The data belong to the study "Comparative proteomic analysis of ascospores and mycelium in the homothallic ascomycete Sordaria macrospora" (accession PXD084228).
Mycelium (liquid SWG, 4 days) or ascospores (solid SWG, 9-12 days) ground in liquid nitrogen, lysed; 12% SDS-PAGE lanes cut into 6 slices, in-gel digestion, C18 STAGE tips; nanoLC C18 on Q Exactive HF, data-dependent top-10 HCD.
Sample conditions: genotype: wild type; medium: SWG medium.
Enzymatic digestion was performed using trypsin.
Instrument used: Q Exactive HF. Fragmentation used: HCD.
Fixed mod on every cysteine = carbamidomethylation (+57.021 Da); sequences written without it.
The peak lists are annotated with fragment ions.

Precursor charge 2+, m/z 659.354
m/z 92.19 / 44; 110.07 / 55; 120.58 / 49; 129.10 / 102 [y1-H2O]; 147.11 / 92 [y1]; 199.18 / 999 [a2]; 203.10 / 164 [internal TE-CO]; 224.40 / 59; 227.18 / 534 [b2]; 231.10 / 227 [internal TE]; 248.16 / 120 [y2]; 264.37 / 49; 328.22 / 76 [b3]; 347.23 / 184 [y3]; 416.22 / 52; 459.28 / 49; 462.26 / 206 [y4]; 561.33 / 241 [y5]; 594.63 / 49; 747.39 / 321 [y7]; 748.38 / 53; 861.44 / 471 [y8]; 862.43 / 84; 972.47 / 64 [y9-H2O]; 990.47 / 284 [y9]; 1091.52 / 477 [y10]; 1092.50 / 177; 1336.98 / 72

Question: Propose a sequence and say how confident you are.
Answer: LLTENGEVDVTK
Chance of being right: 0.99
Close rivals: none found